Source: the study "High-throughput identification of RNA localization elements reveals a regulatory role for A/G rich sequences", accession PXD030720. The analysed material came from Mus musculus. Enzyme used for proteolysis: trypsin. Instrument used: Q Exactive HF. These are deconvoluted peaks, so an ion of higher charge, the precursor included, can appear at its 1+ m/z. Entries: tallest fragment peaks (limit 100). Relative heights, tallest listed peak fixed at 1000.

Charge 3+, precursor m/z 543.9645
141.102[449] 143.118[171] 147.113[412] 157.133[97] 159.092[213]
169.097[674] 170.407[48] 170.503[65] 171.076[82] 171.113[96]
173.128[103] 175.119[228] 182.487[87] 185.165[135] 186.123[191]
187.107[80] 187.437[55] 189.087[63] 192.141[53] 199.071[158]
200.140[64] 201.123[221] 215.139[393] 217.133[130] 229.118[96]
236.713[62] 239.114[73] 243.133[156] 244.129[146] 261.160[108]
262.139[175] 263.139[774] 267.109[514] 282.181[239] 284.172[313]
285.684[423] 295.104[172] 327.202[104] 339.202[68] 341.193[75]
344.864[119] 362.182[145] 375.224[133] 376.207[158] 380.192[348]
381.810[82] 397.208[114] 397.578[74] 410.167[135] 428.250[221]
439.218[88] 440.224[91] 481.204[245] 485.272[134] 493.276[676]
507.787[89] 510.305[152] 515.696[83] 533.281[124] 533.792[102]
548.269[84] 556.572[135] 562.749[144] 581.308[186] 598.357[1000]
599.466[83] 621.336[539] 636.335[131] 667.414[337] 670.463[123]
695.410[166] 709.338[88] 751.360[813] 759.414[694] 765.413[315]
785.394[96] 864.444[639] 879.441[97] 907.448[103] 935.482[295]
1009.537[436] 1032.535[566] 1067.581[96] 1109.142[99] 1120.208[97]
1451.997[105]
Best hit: GLKEGIPALDNFLDK 99%
Chemical formula: C74H120N18O23
Precursor error: -3.5 ppm
Bonds covered: 11 of 14
Source protein: Elongation factor 2 (Eef2, P58252)
Measured neutral mass: 1628.872 Da
Residues whose order the peaks leave open: G1-L2, K3-E4, N11-F12
Peak identities: 147.113: y1 | 262.139: y2 | 375.224: y3 | 636.335: y5 | 751.360: y6 | 864.444: y7 | 935.482: y8 | 1032.535: y9 | 171.113: b2 | 428.250: b4 | 485.272: b5 | 598.357: b6 | 695.410: b7 | 244.129: y2-H2O | 282.181: b3-NH3 | 141.102: b3-H2O++ | 339.202: b7-H2O++ | 143.118: a2 | 667.414: a7 | 397.208: internal EGIP